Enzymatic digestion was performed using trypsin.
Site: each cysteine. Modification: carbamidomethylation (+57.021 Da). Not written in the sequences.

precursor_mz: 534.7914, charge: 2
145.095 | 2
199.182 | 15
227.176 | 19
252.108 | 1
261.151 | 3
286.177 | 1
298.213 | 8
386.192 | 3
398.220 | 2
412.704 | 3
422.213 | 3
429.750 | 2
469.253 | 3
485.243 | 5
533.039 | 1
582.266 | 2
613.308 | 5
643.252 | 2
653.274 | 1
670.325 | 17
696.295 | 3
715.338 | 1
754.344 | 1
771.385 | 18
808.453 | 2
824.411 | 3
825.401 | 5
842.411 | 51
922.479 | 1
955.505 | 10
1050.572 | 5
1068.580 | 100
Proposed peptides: {"ILATGGASHNK": "99%"}
Modified residues: none | Elemental formula: C45H77N15O15 | Theoretical neutral mass: 1067.5724 Da | Cleavages seen: 9 of 10 | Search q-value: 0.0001 | Order taken from the database: G6-A7
Identified fragments: precursor 1068.58, y9 842.41, b2 227.18, y8 771.39, y7 670.33, a2 199.18, y10 955.51, b3 298.21, y9-NH3 825.40, y4 485.24, y6 613.31, y9-H2O 824.41, y8²⁺ 386.19, y9-H2O²⁺ 412.70, y10-H2O²⁺ 469.25, y2 261.15, y3 398.22, y8-NH3 754.34, b10 922.48, internal HN 252.11, internal LAT 286.18